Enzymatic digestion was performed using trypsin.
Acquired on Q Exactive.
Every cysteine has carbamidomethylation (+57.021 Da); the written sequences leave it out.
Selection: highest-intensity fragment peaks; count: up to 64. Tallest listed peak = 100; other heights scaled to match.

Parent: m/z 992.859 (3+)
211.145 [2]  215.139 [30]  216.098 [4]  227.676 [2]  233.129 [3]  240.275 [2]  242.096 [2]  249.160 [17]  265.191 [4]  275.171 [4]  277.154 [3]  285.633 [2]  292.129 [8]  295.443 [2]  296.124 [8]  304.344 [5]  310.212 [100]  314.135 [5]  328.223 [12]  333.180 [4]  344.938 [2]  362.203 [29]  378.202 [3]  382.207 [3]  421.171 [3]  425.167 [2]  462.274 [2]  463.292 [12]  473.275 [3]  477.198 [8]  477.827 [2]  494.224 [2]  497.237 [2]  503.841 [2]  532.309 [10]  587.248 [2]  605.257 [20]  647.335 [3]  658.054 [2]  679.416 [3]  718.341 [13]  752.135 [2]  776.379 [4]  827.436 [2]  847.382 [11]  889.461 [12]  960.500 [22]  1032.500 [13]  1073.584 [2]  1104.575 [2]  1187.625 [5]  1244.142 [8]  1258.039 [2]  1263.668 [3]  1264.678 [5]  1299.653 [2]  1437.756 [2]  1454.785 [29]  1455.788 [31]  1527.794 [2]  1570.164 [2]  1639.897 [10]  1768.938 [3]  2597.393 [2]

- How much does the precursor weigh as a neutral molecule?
  2975.555 Da; that is (m/z − 1.00728) times 3.

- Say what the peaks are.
  - 275.171: y2 +QK
- 362.203: y3 +S
- 532.309: y5 +AV
- 647.335: y6 +D
- 776.379: y7 +E
- 889.461: y8 +L
- 960.500: y9 +A
- 1073.584: y10 +I
- 1187.625: y11 +N
- 1454.785: y14 +PAV
- 1639.897: y16 +GK
- 1768.938: y17 +E
- 215.139: b2 +LT
- 328.223: b3 +L
- 1437.756: y14-NH3
- 310.212: b3-H2O
- 473.275: b4-H2O
- 216.098: int. SQ
- 249.160: int. LY-CO
- 277.154: int. LY
- 292.129: int. YQ
- 296.124: int. PSE-H2O
- 314.135: int. PSE
- 378.202: int. TLY
- 382.207: int. PAVN
- 421.171: int. EYQ
- 477.198: int. YPSE
- 605.257: int. PSEYQ
- 718.341: int. PSEYQI
- 1455.788: y14 iso1

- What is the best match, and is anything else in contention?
    LTLYPSEYQIEGKPAVNIALEDAVSQK (0.99)

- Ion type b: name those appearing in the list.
  b2 and b3.

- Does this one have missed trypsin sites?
  Missed sites: 0.

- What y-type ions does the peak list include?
  y2, y3, y5, y6, y7, y8, y9, y10, y11, y14, y16 and y17.

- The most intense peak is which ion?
  The ion observed at m/z 310.212 is b3-H2O. It represents the first 3 residues (LTL), charge 1+ after loss of water.